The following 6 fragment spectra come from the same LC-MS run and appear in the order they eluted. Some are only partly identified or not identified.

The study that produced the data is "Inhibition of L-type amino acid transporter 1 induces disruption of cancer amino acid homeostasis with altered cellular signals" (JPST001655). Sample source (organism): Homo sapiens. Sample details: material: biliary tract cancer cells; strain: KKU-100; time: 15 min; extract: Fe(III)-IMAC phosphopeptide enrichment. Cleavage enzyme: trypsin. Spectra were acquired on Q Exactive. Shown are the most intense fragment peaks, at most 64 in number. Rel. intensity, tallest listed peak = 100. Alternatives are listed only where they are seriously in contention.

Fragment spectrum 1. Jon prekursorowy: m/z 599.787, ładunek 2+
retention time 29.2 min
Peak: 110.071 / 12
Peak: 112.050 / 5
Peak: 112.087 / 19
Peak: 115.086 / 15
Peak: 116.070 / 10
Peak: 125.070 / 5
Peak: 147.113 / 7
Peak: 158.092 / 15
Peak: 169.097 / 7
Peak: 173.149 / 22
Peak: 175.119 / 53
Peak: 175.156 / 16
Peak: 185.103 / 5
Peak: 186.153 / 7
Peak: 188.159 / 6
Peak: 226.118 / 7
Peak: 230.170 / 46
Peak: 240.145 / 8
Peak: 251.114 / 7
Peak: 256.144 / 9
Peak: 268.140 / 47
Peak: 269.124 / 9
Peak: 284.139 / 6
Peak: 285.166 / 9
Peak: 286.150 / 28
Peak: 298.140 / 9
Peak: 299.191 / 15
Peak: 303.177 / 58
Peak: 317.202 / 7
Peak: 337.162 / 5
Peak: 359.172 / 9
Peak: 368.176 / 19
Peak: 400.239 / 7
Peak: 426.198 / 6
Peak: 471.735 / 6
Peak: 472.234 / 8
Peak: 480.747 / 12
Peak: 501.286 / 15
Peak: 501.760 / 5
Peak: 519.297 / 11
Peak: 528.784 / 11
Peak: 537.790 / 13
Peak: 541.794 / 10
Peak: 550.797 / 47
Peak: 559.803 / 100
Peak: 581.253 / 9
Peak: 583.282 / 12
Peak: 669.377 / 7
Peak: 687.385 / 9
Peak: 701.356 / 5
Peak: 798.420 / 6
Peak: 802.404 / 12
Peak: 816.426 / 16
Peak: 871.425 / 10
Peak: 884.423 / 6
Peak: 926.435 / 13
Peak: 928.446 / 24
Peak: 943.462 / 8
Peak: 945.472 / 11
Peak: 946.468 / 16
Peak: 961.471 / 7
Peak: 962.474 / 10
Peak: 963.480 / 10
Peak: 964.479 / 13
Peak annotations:
* 175.12 = y1 +R
* 303.18 = y2 +Q
* 701.36 = y6
* 802.40 = y7 +T
* 158.09 = y1-NH3
* 285.17 = y2-H2O
* 286.15 = y2-NH3
* 583.28 = y5-NH3
* 400.24 = b2-H3PO4
* 501.29 = b3-H3PO4
* 581.25 = b3-H2O
* 669.38 = b5-H3PO4
* 798.42 = b6-H3PO4
* 550.80 = precursor-H3PO4++
* 298.14 = internal PAE
* 426.20 = internal PAEQ
* 112.09 = R-NH3 immonium
* 230.17 = intact tag
Hits:
- [+229.1629]-S[+79.9663]TTPAEQR, 0.85
- [+229.1629]-ST[+79.9663]TPAEQR, 0.15

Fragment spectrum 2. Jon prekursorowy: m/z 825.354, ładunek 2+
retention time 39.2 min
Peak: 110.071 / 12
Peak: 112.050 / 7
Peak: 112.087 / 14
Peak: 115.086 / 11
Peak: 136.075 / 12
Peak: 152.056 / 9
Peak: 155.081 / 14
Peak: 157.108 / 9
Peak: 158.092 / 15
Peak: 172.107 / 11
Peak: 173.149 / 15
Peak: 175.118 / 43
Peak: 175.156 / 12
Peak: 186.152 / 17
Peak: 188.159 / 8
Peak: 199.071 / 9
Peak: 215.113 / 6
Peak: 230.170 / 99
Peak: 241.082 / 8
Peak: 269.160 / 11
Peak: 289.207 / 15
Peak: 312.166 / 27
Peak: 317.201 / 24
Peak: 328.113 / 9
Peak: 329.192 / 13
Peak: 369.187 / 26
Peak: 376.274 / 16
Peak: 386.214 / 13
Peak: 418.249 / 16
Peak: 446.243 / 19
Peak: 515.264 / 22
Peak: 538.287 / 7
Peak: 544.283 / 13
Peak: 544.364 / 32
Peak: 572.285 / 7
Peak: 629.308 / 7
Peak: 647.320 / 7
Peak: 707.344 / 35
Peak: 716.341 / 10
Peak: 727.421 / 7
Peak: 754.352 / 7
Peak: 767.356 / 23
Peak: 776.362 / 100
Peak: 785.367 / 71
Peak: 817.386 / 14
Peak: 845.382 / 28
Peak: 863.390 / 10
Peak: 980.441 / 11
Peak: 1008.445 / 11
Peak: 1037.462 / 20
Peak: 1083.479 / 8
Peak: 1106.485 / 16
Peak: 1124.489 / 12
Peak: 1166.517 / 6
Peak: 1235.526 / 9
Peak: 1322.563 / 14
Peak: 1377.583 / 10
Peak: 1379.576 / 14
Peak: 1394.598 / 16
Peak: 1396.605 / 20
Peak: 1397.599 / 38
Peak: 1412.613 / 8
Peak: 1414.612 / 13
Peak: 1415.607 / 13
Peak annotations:
* 175.12 = y1 +R
* 329.19 = y3 +PG
* 386.21 = y4 +G
* 544.28 = y6 +GT
* 707.34 = y7 +Y
* 980.44 = y10 +GSE
* 1037.46 = y11 +G
* 317.20 = b1 +[+229.1629]-S
* 446.24 = b2 +E
* 157.11 = y1-H2O
* 158.09 = y1-NH3
* 215.11 = y2-NH3
* 312.17 = y3-NH3
* 369.19 = y4-NH3
* 1106.49 = y12-H3PO4
* 1235.53 = y13-H3PO4
* 515.26 = b3-H3PO4
* 572.29 = b4-H3PO4
* 629.31 = b5-H3PO4
* 716.34 = b6-H3PO4
* 845.38 = b7-H3PO4
* 1008.45 = b8-H3PO4
* 1166.52 = b10-H3PO4
* 289.21 = a1
* 418.25 = a2
* 776.36 = precursor-H3PO4++
* 155.08 = internal GP
* 112.09 = R-NH3 immonium
* 136.08 = Y immonium
* 230.17 = intact tag
Hits:
- [+229.1629]-SES[+79.9663]GGSEYGTGPGR, 0.99

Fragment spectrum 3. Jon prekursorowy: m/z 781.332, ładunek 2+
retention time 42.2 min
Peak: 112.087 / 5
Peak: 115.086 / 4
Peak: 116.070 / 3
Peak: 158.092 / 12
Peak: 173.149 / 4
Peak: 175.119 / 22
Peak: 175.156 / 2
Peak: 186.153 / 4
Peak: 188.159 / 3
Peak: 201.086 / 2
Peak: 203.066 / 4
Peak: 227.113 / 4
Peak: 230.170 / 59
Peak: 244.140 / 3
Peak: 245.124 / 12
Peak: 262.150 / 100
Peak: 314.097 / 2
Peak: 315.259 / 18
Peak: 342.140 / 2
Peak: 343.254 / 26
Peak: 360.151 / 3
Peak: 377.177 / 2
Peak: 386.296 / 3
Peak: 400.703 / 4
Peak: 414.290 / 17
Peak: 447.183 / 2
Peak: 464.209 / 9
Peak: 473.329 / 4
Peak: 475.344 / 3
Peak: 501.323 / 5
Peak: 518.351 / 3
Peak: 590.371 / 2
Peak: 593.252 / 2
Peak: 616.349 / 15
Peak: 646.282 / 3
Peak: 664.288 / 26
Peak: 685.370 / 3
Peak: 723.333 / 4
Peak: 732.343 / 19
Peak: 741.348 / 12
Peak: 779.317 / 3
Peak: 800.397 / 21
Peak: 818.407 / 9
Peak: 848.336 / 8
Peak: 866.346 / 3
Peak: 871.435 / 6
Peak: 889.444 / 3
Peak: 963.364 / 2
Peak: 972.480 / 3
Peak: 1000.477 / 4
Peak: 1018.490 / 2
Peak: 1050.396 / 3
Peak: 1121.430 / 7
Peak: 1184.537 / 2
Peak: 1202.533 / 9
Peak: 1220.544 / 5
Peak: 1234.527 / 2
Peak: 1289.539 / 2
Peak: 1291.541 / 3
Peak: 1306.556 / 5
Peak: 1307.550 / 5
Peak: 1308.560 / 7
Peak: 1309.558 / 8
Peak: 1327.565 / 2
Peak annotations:
* 175.12 = y1 +R
* 262.15 = y2 +S
* 377.18 = y3 +D
* 464.21 = y4 +S
* 593.25 = y5 +E
* 664.29 = y6 +A
* 779.32 = y7 +D
* 343.25 = b1 +[+229.1629]-L
* 414.29 = b2 +A
* 501.32 = b3 +S
* 616.35 = b4 +D
* 158.09 = y1-NH3
* 244.14 = y2-H2O
* 245.12 = y2-NH3
* 360.15 = y3-NH3
* 447.18 = y4-NH3
* 646.28 = y6-H2O
* 848.34 = y8-H3PO4
* 963.36 = y9-H3PO4
* 1050.40 = y10-H3PO4
* 1121.43 = y11-H3PO4
* 685.37 = b5-H3PO4
* 800.40 = b6-H3PO4
* 871.44 = b7-H3PO4
* 1000.48 = b8-H3PO4
* 1202.53 = b10-H3PO4
* 315.26 = a1
* 386.30 = a2
* 473.33 = a3
* 732.34 = precursor-H3PO4++
* 201.09 = internal AE
* 203.07 = internal SD
* 112.09 = R-NH3 immonium
* 230.17 = intact tag
Hits:
- [+229.1629]-LASDS[+79.9663]DAESDSR, 0.99

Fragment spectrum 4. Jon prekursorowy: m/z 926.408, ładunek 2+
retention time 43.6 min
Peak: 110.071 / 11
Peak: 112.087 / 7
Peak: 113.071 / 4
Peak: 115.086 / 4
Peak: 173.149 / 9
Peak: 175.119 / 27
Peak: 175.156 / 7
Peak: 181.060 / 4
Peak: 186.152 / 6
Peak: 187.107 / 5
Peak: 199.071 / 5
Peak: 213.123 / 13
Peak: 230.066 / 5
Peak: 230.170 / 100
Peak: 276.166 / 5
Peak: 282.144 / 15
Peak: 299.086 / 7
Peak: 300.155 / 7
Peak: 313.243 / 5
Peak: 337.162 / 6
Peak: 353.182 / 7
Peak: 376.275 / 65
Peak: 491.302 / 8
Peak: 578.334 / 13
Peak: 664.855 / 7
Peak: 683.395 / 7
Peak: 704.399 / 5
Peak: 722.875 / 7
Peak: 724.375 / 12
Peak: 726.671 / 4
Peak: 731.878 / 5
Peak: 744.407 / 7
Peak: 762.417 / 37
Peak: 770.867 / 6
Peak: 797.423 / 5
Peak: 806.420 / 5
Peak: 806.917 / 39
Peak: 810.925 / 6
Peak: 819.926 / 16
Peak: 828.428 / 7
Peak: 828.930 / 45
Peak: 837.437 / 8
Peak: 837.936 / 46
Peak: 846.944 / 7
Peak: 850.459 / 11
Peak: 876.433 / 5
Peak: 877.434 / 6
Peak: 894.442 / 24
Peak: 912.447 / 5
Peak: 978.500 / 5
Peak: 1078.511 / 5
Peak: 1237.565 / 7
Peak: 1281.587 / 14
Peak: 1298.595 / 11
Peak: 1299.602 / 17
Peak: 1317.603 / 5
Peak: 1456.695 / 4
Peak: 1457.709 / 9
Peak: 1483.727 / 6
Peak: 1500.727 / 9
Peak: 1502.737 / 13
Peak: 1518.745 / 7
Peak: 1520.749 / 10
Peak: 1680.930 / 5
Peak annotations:
* 376.28 = y1 +K[+229.1629]
* 491.30 = y2 +D
* 578.33 = y3 +S
* 762.42 = y5 +PS
* 213.12 = b2 +[+42.0106]-AV
* 300.16 = b3 +S
* 744.41 = y5-H2O
* 282.14 = b3-H2O
* 353.18 = b4-H2O
* 724.38 = b8-H3PO4
* 112.09 = R-NH3 immonium
* 230.17 = intact tag
Hits:
- [+42.0106]-AVSAGS[+79.9663]ARTS[+79.9663]PSSDK[+229.1629], 0.50
- [+42.0106]-AVSAGSART[+79.9663]S[+79.9663]PSSDK[+229.1629], 0.20
- [+42.0106]-AVS[+79.9663]AGSARTS[+79.9663]PSSDK[+229.1629], 0.15

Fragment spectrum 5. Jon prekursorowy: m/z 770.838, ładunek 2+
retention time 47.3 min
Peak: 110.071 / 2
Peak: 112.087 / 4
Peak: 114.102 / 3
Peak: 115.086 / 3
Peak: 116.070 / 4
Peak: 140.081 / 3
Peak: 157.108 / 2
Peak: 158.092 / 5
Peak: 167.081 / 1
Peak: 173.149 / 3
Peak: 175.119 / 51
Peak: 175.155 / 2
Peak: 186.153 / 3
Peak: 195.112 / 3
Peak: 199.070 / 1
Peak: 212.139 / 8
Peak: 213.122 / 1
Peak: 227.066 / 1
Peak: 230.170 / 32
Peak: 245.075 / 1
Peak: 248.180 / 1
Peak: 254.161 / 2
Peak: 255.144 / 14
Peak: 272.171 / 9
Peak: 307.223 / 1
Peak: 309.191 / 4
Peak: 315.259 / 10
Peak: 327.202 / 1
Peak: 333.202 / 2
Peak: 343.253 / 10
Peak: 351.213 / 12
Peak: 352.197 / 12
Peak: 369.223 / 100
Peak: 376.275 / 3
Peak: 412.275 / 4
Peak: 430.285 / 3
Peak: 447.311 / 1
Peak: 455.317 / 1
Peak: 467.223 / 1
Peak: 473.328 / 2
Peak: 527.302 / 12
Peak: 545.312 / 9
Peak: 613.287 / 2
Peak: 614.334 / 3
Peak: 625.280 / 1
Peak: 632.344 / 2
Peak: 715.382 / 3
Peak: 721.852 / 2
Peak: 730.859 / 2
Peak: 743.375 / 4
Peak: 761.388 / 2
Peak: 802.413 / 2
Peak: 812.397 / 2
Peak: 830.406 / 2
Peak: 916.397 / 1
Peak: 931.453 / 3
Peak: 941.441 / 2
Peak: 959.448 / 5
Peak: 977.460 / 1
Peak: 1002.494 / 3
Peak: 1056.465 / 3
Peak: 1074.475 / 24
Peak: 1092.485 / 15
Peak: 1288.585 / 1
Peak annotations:
* 175.12 = y1 +R
* 272.17 = y2 +P
* 369.22 = y3 +P
* 613.29 = y5 +ED
* 343.25 = b1 +[+229.1629]-I
* 430.29 = b2 +S
* 545.31 = b3 +D
* 632.34 = b4 +S
* 761.39 = b5 +E
* 157.11 = y1-H2O
* 158.09 = y1-NH3
* 254.16 = y2-H2O
* 255.14 = y2-NH3
* 351.21 = y3-H2O
* 352.20 = y3-NH3
* 467.22 = y4-NH3
* 412.28 = b2-H2O
* 527.30 = b3-H2O
* 614.33 = b4-H2O
* 743.38 = b5-H2O
* 830.41 = b6-H3PO4
* 959.45 = b7-H3PO4
* 1074.48 = b8-H3PO4
* 315.26 = a1
* 721.85 = precursor-H3PO4++
* 195.11 = internal PP
* 227.07 = internal ED-H2O
* 245.08 = internal ED
* 112.09 = R-NH3 immonium
* 230.17 = intact tag
Hits:
- [+229.1629]-ISDSES[+79.9663]EDPPR, 0.90

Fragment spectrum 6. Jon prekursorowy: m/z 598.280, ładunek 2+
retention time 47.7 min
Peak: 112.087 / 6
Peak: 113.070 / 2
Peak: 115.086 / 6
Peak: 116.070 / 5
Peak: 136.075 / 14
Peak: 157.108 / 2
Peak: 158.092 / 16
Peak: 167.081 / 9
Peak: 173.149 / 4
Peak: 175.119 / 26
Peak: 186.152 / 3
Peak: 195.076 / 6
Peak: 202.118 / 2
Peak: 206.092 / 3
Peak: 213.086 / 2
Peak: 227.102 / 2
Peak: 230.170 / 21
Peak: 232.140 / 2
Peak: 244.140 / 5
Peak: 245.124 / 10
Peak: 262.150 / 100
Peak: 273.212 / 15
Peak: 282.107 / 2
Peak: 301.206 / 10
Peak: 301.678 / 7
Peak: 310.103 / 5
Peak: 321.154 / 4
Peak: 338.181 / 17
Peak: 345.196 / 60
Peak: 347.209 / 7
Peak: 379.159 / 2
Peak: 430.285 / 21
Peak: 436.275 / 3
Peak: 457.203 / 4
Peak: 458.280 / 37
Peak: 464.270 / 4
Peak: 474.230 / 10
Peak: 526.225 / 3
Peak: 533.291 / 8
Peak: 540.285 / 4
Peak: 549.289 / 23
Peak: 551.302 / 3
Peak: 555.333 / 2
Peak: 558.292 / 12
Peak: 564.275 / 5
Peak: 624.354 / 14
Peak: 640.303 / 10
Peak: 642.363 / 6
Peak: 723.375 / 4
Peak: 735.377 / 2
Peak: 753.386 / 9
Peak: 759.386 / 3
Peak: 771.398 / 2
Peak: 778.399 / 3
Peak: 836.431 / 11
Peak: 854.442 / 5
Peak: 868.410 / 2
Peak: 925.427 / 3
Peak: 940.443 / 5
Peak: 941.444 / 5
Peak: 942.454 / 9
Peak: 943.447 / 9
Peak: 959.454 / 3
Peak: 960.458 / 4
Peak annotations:
* 175.12 = y1 +R
* 262.15 = y2 +S
* 474.23 = y4 +PD
* 345.20 = b1 +[+229.1629]-D
* 458.28 = b2 +L
* 555.33 = b3 +P
* 157.11 = y1-H2O
* 158.09 = y1-NH3
* 244.14 = y2-H2O
* 245.12 = y2-NH3
* 457.20 = y4-NH3
* 640.30 = y6-H3PO4
* 753.39 = y7-H3PO4
* 624.35 = b4-H3PO4
* 836.43 = b6-H3PO4
* 430.29 = a2
* 549.29 = precursor-H3PO4++
* 213.09 = internal PD
* 112.09 = R-NH3 immonium
* 230.17 = intact tag
Hits:
- [+229.1629]-DLPS[+79.9663]PDSR, 0.99